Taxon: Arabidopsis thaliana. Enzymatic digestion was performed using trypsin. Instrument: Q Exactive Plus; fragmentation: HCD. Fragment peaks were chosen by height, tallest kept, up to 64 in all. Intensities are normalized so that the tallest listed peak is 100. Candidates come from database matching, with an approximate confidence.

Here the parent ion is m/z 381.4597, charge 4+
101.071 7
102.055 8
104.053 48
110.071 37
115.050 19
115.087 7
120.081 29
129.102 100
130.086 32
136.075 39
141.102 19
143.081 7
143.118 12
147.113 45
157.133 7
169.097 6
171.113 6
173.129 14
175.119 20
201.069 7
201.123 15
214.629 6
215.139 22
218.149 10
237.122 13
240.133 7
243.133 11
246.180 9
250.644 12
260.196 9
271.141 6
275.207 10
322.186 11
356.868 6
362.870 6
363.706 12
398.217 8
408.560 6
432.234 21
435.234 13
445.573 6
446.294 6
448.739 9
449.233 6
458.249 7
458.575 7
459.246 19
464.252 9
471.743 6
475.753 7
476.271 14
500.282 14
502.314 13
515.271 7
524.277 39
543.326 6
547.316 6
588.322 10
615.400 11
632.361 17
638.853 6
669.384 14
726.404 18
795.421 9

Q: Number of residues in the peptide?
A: Length: 12 residues.

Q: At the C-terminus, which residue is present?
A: Lysine, K.

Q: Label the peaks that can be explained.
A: 129.102 -> y1-H2O, 147.113 -> y1, 136.075 -> immonium Y, 130.086 -> y1-NH3, 215.139 -> a2, 632.361 -> y5, 243.133 -> b2, 275.207 -> y2, 448.739 -> y7²⁺, 795.421 -> y6, 398.217 -> y6²⁺, 102.055 -> immonium E

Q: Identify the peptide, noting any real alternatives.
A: LEK[GG]AATYDEIKK
P(correct): 99%

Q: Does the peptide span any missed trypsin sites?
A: The peptide has 1, after K11.